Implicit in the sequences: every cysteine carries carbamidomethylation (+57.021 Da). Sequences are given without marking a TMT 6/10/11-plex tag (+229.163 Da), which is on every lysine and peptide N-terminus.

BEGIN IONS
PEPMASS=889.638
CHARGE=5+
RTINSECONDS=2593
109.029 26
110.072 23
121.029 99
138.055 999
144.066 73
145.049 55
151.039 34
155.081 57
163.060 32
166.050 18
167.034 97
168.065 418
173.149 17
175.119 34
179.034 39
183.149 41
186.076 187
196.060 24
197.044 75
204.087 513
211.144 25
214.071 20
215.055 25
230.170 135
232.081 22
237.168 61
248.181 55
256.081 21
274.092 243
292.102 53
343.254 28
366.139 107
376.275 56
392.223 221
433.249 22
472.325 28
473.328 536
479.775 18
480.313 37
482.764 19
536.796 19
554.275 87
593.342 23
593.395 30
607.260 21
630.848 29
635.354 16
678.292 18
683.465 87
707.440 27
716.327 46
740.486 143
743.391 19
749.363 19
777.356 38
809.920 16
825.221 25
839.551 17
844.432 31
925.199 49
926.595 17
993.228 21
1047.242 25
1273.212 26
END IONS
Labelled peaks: no ion series assigned
Assignment: unassigned
Measured neutral mass: 4443.154 Da

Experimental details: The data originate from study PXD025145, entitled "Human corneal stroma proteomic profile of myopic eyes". The sample was obtained from Homo sapiens. The sample: run type: fraction series; material: corneal stroma tissue (surgical lenticule); clinical group: myopia; tmt channels: low myopia (3 pools) and high myopia (3 pools); fraction: fraction 14. Digestion: trypsin. These are HCD spectra acquired on Q Exactive.